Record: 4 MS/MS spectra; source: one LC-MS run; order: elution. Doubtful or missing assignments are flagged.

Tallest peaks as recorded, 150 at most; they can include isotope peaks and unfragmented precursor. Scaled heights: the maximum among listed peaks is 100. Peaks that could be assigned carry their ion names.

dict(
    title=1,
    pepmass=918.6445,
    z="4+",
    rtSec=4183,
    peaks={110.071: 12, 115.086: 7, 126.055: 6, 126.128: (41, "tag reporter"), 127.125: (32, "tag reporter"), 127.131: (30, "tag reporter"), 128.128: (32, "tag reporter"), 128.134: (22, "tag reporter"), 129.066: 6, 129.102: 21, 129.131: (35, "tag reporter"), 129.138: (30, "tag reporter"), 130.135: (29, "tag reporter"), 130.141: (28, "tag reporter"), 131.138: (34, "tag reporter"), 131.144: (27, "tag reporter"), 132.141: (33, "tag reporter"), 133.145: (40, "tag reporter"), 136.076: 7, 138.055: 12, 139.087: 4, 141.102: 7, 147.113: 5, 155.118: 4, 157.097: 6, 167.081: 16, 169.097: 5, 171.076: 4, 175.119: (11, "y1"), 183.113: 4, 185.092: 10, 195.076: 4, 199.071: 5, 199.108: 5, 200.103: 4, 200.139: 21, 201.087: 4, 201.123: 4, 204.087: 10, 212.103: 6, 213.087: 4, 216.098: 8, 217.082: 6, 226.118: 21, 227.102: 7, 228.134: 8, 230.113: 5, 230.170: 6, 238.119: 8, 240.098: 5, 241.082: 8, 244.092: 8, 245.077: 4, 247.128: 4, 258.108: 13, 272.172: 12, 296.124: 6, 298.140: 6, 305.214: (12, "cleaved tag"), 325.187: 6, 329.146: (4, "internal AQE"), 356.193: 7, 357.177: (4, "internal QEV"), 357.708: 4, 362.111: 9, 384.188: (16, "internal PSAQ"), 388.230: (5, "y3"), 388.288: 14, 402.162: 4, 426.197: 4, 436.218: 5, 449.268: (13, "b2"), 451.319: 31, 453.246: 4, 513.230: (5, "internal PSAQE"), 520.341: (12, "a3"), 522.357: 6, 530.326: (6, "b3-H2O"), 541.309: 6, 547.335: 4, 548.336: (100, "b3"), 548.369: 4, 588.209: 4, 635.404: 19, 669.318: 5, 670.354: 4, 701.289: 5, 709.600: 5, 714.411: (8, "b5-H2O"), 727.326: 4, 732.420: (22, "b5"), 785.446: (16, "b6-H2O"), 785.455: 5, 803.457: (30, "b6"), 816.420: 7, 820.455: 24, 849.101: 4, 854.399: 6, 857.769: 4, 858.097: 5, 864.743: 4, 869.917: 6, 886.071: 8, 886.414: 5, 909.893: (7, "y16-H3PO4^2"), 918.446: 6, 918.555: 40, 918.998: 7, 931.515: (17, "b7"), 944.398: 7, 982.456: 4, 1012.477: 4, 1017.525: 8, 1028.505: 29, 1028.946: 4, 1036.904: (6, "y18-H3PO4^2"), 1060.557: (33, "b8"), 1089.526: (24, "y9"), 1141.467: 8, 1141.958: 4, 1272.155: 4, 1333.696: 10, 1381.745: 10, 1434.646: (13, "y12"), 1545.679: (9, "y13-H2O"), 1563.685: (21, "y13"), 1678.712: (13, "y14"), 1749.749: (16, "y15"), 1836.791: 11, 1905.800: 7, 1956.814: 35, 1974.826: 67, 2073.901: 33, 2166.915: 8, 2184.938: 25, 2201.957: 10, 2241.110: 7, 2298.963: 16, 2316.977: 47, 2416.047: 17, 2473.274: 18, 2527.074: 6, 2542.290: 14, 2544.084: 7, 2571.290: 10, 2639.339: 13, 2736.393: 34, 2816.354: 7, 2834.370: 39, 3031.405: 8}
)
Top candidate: (tmtpro)-GSVPSAQEVDQVS(ph)SS(ph)ADETEDERSEAENVR (prob. 60%) or (tmtpro)-GSVPSAQEVDQVSS(ph)S(ph)ADETEDERSEAENVR (prob. 25%) or (tmtpro)-GSVPSAQEVDQVS(ph)S(ph)SADETEDERSEAENVR (prob. 10%)

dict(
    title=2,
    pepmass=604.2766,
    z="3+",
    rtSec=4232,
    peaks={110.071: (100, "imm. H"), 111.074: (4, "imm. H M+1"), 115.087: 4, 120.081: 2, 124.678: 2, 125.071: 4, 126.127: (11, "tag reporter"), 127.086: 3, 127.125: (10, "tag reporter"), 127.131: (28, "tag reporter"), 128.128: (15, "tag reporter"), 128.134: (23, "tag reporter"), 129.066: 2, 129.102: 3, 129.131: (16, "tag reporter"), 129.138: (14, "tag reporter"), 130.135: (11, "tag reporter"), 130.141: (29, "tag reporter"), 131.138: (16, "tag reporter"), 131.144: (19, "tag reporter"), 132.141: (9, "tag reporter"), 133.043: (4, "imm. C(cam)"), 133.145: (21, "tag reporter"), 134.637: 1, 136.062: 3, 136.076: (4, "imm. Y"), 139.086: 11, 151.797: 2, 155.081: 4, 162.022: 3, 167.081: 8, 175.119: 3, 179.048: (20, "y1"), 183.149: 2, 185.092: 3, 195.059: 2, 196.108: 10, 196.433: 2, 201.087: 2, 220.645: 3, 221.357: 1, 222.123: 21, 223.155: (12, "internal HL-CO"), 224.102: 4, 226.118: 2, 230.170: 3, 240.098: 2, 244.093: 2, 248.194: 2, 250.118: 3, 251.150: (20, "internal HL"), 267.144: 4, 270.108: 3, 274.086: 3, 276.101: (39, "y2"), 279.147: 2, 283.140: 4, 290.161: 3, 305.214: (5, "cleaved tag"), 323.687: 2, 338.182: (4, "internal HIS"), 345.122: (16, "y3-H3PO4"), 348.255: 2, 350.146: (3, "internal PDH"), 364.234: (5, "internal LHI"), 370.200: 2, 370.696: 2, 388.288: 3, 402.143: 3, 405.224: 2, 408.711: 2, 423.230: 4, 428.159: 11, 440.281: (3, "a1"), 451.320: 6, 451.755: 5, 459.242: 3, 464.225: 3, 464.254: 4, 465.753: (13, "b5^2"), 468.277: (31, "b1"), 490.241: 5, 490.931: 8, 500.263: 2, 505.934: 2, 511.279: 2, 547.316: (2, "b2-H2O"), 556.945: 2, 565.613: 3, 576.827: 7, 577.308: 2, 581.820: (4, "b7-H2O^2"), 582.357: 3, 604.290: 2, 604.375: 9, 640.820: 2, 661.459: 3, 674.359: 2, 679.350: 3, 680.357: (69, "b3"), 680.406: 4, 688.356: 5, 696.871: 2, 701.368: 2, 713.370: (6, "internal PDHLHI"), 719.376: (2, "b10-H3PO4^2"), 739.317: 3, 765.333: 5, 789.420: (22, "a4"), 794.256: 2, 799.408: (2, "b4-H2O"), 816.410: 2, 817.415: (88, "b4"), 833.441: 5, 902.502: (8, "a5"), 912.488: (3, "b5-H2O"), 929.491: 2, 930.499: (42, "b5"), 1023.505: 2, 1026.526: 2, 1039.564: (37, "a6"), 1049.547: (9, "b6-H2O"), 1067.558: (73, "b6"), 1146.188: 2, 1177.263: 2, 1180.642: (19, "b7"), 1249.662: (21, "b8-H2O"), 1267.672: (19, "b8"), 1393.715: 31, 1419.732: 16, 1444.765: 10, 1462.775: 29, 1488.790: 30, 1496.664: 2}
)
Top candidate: (tmtpro)-YPDHLHISTS(ph)PC(cam) (prob. 95%)

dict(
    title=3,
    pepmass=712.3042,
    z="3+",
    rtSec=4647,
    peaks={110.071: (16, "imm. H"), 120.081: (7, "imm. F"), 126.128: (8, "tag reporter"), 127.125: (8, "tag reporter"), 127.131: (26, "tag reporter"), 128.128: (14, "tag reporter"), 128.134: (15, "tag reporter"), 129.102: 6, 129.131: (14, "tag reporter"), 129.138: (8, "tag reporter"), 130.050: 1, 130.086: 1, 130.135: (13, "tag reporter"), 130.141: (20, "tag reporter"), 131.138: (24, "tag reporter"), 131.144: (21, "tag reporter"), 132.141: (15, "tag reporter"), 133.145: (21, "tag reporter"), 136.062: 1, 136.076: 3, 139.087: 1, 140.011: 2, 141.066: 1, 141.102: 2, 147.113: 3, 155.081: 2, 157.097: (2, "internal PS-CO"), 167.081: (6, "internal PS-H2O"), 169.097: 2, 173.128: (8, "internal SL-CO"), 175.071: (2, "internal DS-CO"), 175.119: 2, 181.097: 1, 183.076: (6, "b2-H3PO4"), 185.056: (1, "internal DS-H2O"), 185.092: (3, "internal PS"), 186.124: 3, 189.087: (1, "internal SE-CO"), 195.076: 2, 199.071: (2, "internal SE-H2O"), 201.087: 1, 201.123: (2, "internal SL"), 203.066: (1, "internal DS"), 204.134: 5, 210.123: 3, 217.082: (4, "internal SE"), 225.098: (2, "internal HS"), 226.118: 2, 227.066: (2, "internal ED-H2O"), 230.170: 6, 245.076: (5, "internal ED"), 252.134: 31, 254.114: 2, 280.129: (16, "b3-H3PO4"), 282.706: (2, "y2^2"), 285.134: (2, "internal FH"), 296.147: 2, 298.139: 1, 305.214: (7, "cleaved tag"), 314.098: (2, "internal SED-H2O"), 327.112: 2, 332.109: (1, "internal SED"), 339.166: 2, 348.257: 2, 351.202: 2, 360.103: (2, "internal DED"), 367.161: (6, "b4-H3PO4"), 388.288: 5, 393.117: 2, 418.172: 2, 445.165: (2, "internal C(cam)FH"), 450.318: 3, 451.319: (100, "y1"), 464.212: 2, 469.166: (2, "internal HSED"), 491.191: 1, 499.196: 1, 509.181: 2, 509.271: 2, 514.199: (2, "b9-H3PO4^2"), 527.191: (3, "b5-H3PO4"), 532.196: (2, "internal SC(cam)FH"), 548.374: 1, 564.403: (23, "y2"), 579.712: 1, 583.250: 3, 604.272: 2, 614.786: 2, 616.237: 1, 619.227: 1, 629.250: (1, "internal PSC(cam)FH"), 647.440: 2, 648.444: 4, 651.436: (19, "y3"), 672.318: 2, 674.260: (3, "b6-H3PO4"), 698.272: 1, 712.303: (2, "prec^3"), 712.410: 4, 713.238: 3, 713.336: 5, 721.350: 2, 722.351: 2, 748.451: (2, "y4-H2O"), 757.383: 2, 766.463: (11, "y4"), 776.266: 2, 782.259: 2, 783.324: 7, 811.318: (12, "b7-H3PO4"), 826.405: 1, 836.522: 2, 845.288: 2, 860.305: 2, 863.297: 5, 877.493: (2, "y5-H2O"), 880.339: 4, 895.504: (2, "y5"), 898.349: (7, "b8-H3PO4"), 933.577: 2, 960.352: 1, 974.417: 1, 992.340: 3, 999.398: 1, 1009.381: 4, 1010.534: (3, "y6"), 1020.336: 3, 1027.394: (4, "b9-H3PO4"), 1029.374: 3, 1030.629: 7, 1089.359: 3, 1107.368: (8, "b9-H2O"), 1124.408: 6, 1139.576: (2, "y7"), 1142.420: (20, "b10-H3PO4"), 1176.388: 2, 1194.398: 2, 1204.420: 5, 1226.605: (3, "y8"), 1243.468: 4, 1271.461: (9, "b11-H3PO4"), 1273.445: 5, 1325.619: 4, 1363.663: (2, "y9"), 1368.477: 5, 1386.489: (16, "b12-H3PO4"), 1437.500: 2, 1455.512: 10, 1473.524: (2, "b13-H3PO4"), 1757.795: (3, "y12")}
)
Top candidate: (ac)-AS(ph)PSC(cam)FHSEDEDSLK(tmtpro) (prob. 95%)

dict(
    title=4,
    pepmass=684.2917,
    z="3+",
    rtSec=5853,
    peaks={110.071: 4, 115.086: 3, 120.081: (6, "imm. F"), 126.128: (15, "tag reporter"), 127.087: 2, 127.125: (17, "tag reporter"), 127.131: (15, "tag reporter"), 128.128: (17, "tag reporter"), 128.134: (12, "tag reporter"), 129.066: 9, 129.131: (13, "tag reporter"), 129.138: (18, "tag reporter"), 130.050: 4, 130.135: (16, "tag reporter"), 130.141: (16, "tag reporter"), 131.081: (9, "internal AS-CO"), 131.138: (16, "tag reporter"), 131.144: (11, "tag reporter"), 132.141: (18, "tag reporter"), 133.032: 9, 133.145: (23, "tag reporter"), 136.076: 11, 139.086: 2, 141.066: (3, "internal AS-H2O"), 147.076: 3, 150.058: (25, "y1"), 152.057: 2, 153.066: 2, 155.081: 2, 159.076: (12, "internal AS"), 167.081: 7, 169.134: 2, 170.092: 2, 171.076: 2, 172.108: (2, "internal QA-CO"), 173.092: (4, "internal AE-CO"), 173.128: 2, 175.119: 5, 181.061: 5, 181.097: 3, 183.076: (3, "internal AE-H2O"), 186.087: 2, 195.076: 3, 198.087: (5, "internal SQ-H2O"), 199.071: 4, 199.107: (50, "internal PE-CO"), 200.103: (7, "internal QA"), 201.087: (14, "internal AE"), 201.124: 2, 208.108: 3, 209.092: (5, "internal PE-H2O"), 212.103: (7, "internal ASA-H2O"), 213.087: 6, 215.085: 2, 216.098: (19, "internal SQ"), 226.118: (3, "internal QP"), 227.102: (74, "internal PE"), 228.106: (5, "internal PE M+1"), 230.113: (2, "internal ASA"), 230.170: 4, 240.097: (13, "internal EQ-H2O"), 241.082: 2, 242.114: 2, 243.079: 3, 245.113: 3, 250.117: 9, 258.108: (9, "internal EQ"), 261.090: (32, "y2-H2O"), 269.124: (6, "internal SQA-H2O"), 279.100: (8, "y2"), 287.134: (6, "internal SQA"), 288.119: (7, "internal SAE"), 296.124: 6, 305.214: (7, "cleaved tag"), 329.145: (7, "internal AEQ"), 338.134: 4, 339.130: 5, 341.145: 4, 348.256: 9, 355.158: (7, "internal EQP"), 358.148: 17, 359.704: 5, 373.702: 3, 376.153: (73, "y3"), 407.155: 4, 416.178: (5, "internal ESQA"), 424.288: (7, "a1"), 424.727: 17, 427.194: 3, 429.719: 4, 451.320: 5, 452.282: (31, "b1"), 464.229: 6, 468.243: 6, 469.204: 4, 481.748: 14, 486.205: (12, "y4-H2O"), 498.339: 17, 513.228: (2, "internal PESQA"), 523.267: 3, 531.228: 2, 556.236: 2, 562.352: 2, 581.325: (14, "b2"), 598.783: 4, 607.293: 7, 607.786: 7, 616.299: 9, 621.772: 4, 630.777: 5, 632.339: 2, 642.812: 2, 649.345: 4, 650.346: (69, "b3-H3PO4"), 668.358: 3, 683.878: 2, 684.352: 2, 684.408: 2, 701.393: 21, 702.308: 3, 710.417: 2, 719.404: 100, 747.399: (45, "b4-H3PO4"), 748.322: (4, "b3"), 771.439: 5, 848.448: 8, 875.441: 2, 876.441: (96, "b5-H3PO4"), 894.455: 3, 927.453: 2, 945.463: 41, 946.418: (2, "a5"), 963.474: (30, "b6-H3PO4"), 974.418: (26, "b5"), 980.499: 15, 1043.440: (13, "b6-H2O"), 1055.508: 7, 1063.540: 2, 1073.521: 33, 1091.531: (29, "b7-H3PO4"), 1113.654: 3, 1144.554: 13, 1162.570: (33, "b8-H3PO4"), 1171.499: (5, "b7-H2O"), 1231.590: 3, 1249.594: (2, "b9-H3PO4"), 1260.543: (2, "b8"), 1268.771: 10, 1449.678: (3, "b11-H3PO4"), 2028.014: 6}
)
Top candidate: (tmtpro)-FES(ph)PESQASAEQPEM (prob. 99%)

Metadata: Organism of origin: Rattus norvegicus. Sample conditions: material: hippocampus; time: young adult (8 weeks old at start); extract: phosphopeptide enrichment; tmt mix: ethanol gavage and water gavage rats; fraction: 3. Proteolysis was carried out with trypsin. Tandem mass spectra were obtained on Q Exactive HF.